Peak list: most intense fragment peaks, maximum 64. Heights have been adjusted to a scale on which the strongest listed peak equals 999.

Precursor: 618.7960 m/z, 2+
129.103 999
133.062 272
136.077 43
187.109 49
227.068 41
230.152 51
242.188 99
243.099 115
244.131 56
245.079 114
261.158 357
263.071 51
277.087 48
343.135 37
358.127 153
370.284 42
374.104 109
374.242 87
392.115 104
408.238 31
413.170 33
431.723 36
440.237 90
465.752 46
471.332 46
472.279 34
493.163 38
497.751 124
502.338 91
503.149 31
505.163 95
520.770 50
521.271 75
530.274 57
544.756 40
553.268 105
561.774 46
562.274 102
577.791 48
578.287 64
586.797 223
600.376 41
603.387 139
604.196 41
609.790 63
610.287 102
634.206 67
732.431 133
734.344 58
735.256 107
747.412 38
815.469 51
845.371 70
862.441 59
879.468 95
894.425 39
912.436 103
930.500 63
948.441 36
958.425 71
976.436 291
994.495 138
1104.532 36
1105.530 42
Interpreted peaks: y1 +N at 133.06; y2 +K at 261.16; y3 +I at 374.24; y4 +K at 502.34; y5 +T at 603.39; y6 +E at 732.43; y7 +M(+15.99) at 879.47; y7++ at 440.24; y8 +D at 994.50; y8++ at 497.75; y9++ +E at 562.27; b2 +(+42.01)-AE at 243.10; b3 +D at 358.13; b4 +M(+15.99) at 505.16; b5 +E at 634.21; b6 +T at 735.26; b8 +KI at 976.44; b9 +K at 1104.53; y2-NH3 at 244.13; y7-CH4SO at 815.47; y7-NH3 at 862.44; y7-CH4SO++ at 408.24; y7-NH3++ at 431.72; y8-CH4SO at 930.50; y8-CH4SO++ at 465.75; y9-H2O at 1105.53; y9-CH4SO++ at 530.27; y9-H2O++ at 553.27; b8-CH4SO at 912.44; b8-H2O at 958.43; a8 at 948.44; p-CH4SO++ at 586.80; p-H2O++ at 609.79; p-NH3++ at 610.29; ED-H2O internal at 227.07; TK internal at 230.15; KI internal at 242.19; ED internal at 245.08; DM(+15.99) internal at 263.07; M(+15.99)E internal at 277.09; KIK internal at 370.28; EDM(+15.99)-H2O internal at 374.10; EDM(+15.99) internal at 392.12; TKIK internal at 471.33; ETKI internal at 472.28; DM(+15.99)ET internal at 493.16
Proposed peptide: (+42.01)-AEDM(+15.99)ETKIKN (prob. 0.99)
Molecular formula: C50H85N13O21S; Order not shown by the fragments: none

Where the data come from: The sample was prepared from Homo sapiens. Recorded for this sample: strain: Karpas-1106P; material: cells (cell line); health: primary mediastinal large B-cell lymphoma; extract: HLA class-I bound peptides (W6/32 immunopurification). Protease digestion: not performed. These are HCD spectra acquired on Q Exactive.